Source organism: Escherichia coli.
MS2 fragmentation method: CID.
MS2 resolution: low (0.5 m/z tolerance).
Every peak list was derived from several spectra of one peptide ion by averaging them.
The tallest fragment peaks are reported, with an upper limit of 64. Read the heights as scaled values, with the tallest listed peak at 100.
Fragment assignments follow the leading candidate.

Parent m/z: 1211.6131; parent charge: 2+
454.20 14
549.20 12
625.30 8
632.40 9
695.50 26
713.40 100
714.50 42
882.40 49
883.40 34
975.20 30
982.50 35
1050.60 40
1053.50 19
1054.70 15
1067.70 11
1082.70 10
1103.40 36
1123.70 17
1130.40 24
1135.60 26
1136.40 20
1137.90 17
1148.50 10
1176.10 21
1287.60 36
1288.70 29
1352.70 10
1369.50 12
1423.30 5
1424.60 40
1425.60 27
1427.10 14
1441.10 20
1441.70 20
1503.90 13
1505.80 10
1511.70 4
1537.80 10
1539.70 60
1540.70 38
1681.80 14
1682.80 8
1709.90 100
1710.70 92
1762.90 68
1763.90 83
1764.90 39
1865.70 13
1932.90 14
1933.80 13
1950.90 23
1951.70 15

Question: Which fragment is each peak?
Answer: 713.40 = y_7; 982.50 = y_10; 1053.50 = y_11; 1287.60 = y_13; 1424.60 = y_14; 1537.80 = y_15; 1762.90 = y_17; 882.40 = y_17^2; 975.20 = y_18^2; 1103.40 = y_20^2; 1135.60 = b_9; 1369.50 = b_11; 1539.70 = b_13; 1709.90 = b_15; 1950.90 = b_18; 454.20 = y_4-H2O; 1932.90 = b_18-H2O; 1511.70 = a_13; 1681.80 = a_15; 714.50 = y_7 13C; 1054.70 = y_11 13C; 1136.40 = b_9 13C; 1288.70 = y_13 13C; 1425.60 = y_14 13C; 1540.70 = b_13 13C; 1763.90 = y_17 13C; 1933.80 = b_18-H2O 13C

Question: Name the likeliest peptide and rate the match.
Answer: SEAWWPQLHSFAVGLPGSPDLK [near certain]

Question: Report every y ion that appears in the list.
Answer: y7, y10, y11, y13, y14, y15, y17, y18 and y20.

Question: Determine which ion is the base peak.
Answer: At m/z 1709.90: b_15, corresponding to the first 15 residues (SEAWWPQLHSFAVGL), charge 1+.